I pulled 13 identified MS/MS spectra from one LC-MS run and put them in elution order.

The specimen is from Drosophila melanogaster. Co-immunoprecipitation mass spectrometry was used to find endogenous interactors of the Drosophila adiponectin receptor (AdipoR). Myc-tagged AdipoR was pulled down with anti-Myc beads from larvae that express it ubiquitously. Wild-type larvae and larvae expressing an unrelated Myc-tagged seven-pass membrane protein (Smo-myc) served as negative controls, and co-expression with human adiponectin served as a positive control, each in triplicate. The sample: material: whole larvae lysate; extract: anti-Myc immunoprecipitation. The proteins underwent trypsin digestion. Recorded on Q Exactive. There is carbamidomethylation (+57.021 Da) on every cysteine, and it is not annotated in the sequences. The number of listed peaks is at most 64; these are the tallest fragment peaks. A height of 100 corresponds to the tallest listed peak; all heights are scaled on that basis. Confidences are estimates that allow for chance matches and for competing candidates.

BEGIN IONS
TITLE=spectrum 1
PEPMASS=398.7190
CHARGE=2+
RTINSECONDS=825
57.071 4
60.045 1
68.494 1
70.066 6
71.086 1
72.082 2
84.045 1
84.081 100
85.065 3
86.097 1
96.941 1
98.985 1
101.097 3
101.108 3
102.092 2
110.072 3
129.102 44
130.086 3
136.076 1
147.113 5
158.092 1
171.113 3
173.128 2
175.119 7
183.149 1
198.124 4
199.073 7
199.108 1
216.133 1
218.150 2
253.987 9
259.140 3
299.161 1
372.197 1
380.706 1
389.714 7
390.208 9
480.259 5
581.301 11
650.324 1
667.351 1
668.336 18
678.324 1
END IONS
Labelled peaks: 175.119 -> y1 +R, 480.259 -> y4 +GFT, 581.301 -> y5 +T, 668.336 -> y6 +S, 216.133 -> b2 +KS, 158.092 -> y1-NH3, 259.140 -> y2-NH3, 650.324 -> y6-H2O, 198.124 -> b2-H2O, 199.108 -> b2-NH3, 101.108 -> a1, 389.714 -> p-H2O 2+, 390.208 -> p-NH3 2+, 60.045 -> imm S, 84.081 -> imm K-NH3
Best candidate: KSTGFTR [secure, 99%]
Chemical formula: C34H57N11O11

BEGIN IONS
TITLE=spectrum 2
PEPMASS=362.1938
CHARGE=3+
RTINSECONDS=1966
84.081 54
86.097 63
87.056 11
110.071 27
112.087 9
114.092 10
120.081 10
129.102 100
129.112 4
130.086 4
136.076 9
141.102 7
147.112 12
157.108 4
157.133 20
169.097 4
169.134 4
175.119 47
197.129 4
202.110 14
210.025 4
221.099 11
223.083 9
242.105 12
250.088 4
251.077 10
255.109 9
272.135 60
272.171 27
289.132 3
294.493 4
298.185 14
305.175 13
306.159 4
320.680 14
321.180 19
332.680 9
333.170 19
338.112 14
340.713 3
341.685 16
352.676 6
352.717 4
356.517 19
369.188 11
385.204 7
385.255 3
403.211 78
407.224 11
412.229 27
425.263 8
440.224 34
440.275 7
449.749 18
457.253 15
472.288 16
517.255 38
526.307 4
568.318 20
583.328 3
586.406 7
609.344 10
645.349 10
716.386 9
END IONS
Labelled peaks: 175.119 -> y1 +R, 306.159 -> y2 +M, 403.211 -> y3 +P, 202.110 -> y3 2+, 517.255 -> y4 +N, 645.349 -> y5 +K, 716.386 -> y6 +A, 407.224 -> y7 2+ +P, 272.135 -> b2 +RD, 369.188 -> b3 +P, 440.224 -> b4 +A, 568.318 -> b5 +K, 341.685 -> b6 2+ +N, 157.108 -> y1-H2O, 289.132 -> y2-NH3, 385.204 -> y3-H2O, 255.109 -> b2-NH3, 332.680 -> b6-H2O 2+, 333.170 -> b6-NH3 2+, 129.112 -> a1, 412.229 -> a4, 356.517 -> p-NH3 3+, 84.081 -> imm K-NH3, 87.056 -> imm N, 112.087 -> imm R-NH3
Best candidate: RDPAKNPMR [secure, 99%]
Chemical formula: C44H77N17O13S

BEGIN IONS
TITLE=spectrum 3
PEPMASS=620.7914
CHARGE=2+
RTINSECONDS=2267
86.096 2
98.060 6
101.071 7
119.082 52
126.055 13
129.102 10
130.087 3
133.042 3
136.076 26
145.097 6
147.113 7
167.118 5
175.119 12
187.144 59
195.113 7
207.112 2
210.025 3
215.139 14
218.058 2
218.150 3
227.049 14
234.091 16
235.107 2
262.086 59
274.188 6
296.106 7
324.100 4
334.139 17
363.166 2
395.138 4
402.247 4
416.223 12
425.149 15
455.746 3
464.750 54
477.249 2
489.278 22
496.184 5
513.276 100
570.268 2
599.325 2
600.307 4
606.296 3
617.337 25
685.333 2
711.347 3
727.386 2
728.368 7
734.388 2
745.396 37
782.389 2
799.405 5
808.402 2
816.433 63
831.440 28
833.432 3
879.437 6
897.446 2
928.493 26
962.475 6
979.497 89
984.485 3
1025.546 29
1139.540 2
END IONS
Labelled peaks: 175.119 -> y1 +R, 274.188 -> y2 +V, 402.247 -> y3 +Q, 489.278 -> y4 +S, 617.337 -> y5 +Q, 745.396 -> y6 +Q, 816.433 -> y7 +A, 979.497 -> y8 +Y, 570.268 -> y9 2+ +C, 262.086 -> b2 +TC, 425.149 -> b3 +Y, 496.184 -> b4 +A, 599.325 -> y5-H2O, 600.307 -> y5-NH3, 727.386 -> y6-H2O, 728.368 -> y6-NH3, 799.405 -> y7-NH3, 962.475 -> y8-NH3, 234.091 -> a2, 207.112 -> internal-YA-CO, 235.107 -> internal-YA, 296.106 -> internal-CY-CO, 324.100 -> internal-CY, 363.166 -> internal-YAQ, 395.138 -> internal-CYA, 101.071 -> imm Q, 133.042 -> imm C(cam), 136.076 -> imm Y
Best candidate: TCYAQQSQVR [secure, 99%]
Chemical formula: C50H81N17O18S

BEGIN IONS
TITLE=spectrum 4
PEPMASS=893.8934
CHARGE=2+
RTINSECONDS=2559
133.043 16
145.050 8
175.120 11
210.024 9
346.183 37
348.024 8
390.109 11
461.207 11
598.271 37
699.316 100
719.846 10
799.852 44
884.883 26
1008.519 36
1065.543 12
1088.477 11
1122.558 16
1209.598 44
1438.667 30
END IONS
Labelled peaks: 175.120 -> y1 +R, 346.183 -> y3 +GN, 461.207 -> y4 +D, 598.271 -> y5 +H, 699.316 -> y6 +T, 1008.519 -> y9 +PLV, 1065.543 -> y10 +G, 1122.558 -> y11 +G, 1209.598 -> y12 +S, 1438.667 -> y15 +GGD, 719.846 -> y15 2+, 799.852 -> y16 2+ +C, 1088.477 -> b12, 884.883 -> p-H2O 2+, 390.109 -> internal-CGGD, 133.043 -> imm C(cam)
Best candidate: STCGGDSGGPLVTHDGNR [secure, 99%]
Chemical formula: C69H111N25O29S

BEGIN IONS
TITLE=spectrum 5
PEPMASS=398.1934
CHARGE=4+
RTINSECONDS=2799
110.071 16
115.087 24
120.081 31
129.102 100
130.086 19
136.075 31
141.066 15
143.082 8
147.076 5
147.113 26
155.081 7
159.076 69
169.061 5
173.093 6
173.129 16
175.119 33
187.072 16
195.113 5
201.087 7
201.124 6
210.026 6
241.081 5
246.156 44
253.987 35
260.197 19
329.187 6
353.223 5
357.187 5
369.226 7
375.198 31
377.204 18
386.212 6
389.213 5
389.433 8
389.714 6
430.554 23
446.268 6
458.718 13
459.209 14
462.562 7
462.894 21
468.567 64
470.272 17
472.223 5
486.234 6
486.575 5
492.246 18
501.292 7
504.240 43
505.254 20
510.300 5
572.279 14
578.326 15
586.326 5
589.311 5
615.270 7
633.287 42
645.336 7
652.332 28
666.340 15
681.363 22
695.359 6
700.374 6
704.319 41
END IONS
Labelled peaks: 175.119 -> y1 +R, 246.156 -> y2 +A, 375.198 -> y3 +E, 504.240 -> y4 +E, 633.287 -> y5 +E, 704.319 -> y6 +A, 430.554 -> y11 3+, 468.567 -> y12 3+ +N, 492.246 -> y13 3+ +A, 187.072 -> b2 +DA, 357.187 -> y3-H2O, 486.234 -> y4-H2O, 615.270 -> y5-H2O, 472.223 -> y8-H2O 2+, 169.061 -> b2-H2O, 159.076 -> a2, 173.093 -> internal-AE-CO, 201.087 -> internal-AE
Best candidate: DANTRAEKAEEEAR [secure, 99%]
Chemical formula: C62H104N22O27

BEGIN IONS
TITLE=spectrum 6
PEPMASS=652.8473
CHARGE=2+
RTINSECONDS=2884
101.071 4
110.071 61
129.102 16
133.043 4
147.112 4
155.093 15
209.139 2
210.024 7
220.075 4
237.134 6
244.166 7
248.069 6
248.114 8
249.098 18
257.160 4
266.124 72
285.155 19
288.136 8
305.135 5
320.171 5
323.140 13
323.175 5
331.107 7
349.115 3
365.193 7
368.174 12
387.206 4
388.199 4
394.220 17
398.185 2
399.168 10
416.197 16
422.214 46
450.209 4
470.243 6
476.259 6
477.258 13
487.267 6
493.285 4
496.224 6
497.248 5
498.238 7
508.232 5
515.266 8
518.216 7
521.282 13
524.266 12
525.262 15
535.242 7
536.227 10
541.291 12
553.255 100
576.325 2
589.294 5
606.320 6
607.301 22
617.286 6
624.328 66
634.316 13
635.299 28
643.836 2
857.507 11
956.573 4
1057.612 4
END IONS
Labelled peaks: 147.112 -> y1 +K, 244.166 -> y2 +P, 857.507 -> y8, 956.573 -> y9 +V, 1057.612 -> y10 +T, 248.069 -> b2 +CS, 349.115 -> b3 +T, 129.102 -> y1-H2O, 331.107 -> b3-H2O, 133.043 -> a1, 220.075 -> a2, 643.836 -> p-H2O 2+
Best candidate: CSTVSVEVAKPK [probable, 90%]
Chemical formula: C55H97N15O19S

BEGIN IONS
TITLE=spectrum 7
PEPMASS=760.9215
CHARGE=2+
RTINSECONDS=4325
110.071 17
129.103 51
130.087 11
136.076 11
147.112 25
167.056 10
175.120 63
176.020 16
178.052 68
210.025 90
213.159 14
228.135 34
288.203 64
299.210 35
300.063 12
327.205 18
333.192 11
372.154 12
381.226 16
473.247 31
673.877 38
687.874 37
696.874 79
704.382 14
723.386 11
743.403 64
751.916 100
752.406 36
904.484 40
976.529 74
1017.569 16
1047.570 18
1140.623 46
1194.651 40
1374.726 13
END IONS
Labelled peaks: 147.112 -> y1 +K, 381.226 -> y3 +PH, 723.386 -> y7, 976.529 -> y9 +PR, 1047.570 -> y10 +A, 1194.651 -> y11 +F, 704.382 -> y14 2+ +GGV, 228.135 -> b3 +LGG, 327.205 -> b4 +V, 1140.623 -> b12, 1374.726 -> b14 +PH, 687.874 -> b14 2+, 129.103 -> y1-H2O, 130.087 -> y1-NH3, 299.210 -> a4, 751.916 -> p-H2O 2+, 752.406 -> p-NH3 2+, 110.071 -> imm H
Best candidate: LGGVFAPRPSTGPHK [secure, 99%]
Chemical formula: C69H109N21O18

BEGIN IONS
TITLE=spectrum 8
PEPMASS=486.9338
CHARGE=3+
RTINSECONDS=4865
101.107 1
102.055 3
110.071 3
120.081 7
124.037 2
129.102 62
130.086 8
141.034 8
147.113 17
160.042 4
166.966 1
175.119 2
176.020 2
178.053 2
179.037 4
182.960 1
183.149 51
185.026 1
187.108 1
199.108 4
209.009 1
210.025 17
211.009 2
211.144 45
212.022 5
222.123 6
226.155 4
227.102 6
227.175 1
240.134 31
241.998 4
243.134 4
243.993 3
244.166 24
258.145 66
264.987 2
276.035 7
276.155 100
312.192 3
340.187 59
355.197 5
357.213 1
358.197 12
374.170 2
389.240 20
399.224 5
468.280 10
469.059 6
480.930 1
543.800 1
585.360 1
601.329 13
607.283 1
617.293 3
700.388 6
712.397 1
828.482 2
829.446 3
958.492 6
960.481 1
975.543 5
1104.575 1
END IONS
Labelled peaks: 147.113 -> y1 +K, 244.166 -> y2 +P, 187.108 -> y3 2+ +E, 585.360 -> y5 +VI, 700.388 -> y6 +D, 828.482 -> y7 +K, 975.543 -> y8 +F, 601.329 -> y10 2+ +PE, 258.145 -> b2 +EK, 355.197 -> b3 +P, 543.800 -> b9 2+, 129.102 -> y1-H2O, 130.086 -> y1-NH3, 226.155 -> y2-H2O, 468.280 -> y4-H2O, 240.134 -> b2-H2O, 102.055 -> a1, 480.930 -> p-H2O 3+, 340.187 -> internal-IEP, 374.170 -> internal-PEF, 617.293 -> internal-PEFKD, 101.107 -> imm K, 120.081 -> imm F
Best candidate: EKPEFKDVIEPK [secure, 99%]
Chemical formula: C67H107N15O21

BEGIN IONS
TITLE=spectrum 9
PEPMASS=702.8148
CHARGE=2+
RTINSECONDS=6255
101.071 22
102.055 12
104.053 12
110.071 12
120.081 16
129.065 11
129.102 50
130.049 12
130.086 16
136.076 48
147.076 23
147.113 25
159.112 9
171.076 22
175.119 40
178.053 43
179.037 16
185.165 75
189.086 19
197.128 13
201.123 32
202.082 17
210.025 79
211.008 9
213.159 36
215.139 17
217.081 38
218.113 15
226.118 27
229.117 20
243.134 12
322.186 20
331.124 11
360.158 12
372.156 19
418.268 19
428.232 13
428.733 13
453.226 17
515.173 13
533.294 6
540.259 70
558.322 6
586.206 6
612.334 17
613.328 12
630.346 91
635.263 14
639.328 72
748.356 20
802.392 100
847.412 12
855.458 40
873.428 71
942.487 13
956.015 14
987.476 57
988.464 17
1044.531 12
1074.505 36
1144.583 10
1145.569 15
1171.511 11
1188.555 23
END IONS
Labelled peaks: 175.119 -> y1 +R, 322.186 -> y2 +F, 453.226 -> y3 +M, 540.259 -> y4 +S, 639.328 -> y5 +V, 802.392 -> y6 +Y, 873.428 -> y7 +A, 987.476 -> y8 +N, 1074.505 -> y9 +S, 1188.555 -> y10 +N, 217.081 -> b2 +TD, 331.124 -> b3 +N, 1171.511 -> y10-NH3, 515.173 -> b5-NH3, 586.206 -> b6-NH3, 189.086 -> a2, 202.082 -> internal-NS, 104.053 -> imm M, 120.081 -> imm F, 136.076 -> imm Y
Best candidate: TDNSNAYVSMFR [secure, 99%]
Chemical formula: C59H89N17O21S

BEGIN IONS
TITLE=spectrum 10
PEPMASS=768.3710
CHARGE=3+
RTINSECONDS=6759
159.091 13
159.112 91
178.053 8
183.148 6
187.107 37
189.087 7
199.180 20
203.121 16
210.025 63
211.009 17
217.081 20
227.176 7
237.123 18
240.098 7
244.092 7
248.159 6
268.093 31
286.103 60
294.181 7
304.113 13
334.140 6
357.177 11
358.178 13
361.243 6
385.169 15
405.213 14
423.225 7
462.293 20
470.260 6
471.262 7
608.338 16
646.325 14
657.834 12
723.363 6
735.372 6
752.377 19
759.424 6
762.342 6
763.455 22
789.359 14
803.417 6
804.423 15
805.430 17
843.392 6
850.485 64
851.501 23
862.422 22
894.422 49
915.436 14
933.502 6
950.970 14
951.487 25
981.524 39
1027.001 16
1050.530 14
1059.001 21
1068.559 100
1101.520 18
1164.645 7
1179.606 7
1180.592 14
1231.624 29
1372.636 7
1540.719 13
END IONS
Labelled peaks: 752.377 -> y7, 915.436 -> y8 +Y, 1101.520 -> y9 +W, 1372.636 -> y12 +AAE, 1540.719 -> y14 +PA, 762.342 -> y14-NH3 2+, 203.121 -> a2, 159.091 -> imm W
Best candidate: MVYLQQPAAAEWYGSAPHQR [probable, 90%]
Chemical formula: C104H151N29O29S

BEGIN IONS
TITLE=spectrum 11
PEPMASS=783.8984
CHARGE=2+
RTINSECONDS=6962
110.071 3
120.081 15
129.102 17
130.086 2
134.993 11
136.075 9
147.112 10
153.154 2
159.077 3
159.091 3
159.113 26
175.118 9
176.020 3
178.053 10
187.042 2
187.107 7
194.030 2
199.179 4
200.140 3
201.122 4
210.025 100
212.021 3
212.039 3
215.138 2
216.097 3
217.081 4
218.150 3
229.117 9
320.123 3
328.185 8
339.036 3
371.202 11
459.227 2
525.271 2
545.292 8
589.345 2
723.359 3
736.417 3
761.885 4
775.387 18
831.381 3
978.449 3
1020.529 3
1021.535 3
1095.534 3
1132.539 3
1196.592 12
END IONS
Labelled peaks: 175.118 -> y1 +R, 589.345 -> y5, 736.417 -> y6 +F, 1095.534 -> y9 +TEE, 1196.592 -> y10 +T, 371.202 -> b3 +RVD, 831.381 -> b7, 978.449 -> b8 +F, 775.387 -> p-NH3 2+, 120.081 -> imm F
Best candidate: RVDTTEEFPGLFR [secure, 99%]
Chemical formula: C70H107N19O22

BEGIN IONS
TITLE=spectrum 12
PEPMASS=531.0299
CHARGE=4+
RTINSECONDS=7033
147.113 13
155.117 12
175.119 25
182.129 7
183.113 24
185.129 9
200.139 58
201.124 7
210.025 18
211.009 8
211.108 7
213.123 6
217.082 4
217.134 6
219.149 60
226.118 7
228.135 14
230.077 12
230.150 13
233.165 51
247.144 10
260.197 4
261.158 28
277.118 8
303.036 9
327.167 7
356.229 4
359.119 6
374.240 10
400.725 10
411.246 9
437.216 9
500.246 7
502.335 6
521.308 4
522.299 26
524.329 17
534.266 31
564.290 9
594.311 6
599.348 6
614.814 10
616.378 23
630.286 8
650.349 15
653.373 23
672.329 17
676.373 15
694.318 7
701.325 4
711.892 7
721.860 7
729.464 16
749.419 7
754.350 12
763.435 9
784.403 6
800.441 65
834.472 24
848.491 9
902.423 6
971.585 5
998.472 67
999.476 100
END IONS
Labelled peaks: 147.113 -> y1 +K, 261.158 -> y2 +N, 374.240 -> y3 +L, 502.335 -> y4 +K, 616.378 -> y5 +N, 729.464 -> y6 +I, 971.585 -> y8 +EL, 676.373 -> y11 2+ +HQD, 711.892 -> y12 2+ +A, 228.135 -> b2 +NL, 356.229 -> y3-H2O, 599.348 -> y5-NH3, 211.108 -> b2-NH3, 200.139 -> a2
Best candidate: NLNDEIAHQDELINKLNK [secure, 99%]
Chemical formula: C90H149N27O32
Likely also present: FVDTKPFGYPFDR (3+, m/z 530.26): 175.119 -> y1, 247.144 -> b2, 437.216 -> y3, 534.266 -> y4, 754.350 -> y6, 998.472 -> y8

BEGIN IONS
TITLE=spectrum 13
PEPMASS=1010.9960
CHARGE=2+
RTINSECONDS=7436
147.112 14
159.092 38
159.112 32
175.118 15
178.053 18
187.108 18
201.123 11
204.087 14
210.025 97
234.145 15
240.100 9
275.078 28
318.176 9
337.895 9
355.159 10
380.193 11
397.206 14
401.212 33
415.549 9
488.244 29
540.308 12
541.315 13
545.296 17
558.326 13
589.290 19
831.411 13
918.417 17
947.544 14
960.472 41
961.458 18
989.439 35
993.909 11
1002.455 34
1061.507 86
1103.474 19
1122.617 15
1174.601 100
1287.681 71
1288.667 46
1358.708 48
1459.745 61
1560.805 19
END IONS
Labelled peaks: 175.118 -> y1 +R, 401.212 -> y3 +PE, 488.244 -> y4 +S, 589.290 -> y5 +T, 831.411 -> y7 +EI, 1061.507 -> y9 +TE, 1174.601 -> y10 +L, 1287.681 -> y11 +L, 1358.708 -> y12 +A, 1459.745 -> y13 +T, 1560.805 -> y14 +T, 187.108 -> b2 +SV, 960.472 -> b9, 159.112 -> a2, 275.078 -> internal-NC
Best candidate: SVNCTTALLTEEITSPER [secure, 99%]
Chemical formula: C83H141N23O33S